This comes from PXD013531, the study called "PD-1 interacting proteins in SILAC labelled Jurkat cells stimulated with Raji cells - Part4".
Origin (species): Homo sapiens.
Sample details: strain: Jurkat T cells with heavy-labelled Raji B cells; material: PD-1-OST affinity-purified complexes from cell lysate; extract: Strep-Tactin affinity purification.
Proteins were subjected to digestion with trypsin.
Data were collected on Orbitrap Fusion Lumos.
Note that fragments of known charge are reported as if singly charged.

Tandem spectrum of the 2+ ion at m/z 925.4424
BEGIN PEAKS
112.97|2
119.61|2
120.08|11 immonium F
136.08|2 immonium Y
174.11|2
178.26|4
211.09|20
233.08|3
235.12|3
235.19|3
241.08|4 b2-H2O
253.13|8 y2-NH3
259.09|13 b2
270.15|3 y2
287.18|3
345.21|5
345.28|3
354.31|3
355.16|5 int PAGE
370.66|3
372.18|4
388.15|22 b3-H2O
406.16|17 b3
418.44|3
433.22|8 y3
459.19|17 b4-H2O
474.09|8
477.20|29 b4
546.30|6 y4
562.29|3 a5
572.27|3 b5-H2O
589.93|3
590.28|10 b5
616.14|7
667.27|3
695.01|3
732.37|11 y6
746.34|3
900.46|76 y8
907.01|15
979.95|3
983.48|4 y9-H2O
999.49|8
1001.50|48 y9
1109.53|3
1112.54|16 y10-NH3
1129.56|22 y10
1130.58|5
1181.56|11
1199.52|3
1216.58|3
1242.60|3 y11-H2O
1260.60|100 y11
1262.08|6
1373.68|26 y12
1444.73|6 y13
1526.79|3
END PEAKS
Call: EEFAIMQTPAGELYDK[+8.0142]
Match probability: 0.99
PTMs: a heavy SILAC label on K16; Molecular formula: C76[13C]6H124N16[15N]2O28S; Calculated monoisotopic mass: 1848.8695 Da; Backbone bonds with an ion: 11 of 15; Protein's organism: Homo sapiens; Observed mass: 1848.870 Da; Order not shown by the fragments: P9-A10, G11-E12, D15-K16